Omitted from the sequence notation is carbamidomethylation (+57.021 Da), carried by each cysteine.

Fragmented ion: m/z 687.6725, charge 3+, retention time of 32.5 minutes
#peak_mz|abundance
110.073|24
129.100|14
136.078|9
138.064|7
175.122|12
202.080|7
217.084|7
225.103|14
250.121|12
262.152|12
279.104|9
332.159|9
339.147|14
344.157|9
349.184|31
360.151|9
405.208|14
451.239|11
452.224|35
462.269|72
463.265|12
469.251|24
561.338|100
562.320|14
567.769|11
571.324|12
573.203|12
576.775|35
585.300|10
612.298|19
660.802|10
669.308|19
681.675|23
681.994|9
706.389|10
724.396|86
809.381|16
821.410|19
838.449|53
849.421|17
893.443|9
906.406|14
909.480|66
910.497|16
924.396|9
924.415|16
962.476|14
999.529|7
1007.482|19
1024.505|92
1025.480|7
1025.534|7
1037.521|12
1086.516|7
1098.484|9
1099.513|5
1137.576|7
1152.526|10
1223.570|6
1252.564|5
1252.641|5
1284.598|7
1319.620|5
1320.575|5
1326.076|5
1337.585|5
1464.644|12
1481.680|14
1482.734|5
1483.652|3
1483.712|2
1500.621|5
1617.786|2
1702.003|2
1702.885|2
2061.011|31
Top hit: HSNLKGGDDLDANYVLSSR (very high)
Mods: none
Elemental formula: C86H137N27O32
Calculated mass: 2059.9923 Da
Explained intensity: 76%
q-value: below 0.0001
Residues the ladder does not order: S2-N3, G6-D8
Labelled peaks:
ion	m/z
y1 +R	175.12
y2 +S	262.15
y3 +S	349.18
y4 +L	462.27
y5 +V	561.34
y6 +Y	724.40
y7 +N	838.45
y8 +A	909.48
y9 +D	1024.51
y10 +L	1137.58
y11 +D	1252.64
y14 +GGD	1481.68
y18^2	962.48
b3 +HSN	339.15
b4 +L	452.22
b8	809.38
b9 +D	924.42
b10 +L	1037.52
b11 +D	1152.53
b11^2	576.78
b12 +A	1223.57
b12^2	612.30
b13 +N	1337.59
b13^2	669.31
y3-NH3	332.16
y6-H2O	706.39
y7-NH3	821.41
y9-NH3	1007.48
y14-NH3	1464.64
b5-H2O	562.32
b9-H2O	906.41
b11-H2O^2	567.77
b13-H2O	1319.62
b13-NH3	1320.58
b13-NH3^2	660.80
b14-NH3	1483.65
parent-H2O^3	681.68
parent-NH3^3	681.99
parent	2061.01
immonium H	110.07
immonium Y	136.08

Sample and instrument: Sample organism: Cyprinus carpio. Peptides were produced with trypsin as the protease. Acquired on TripleTOF 5600.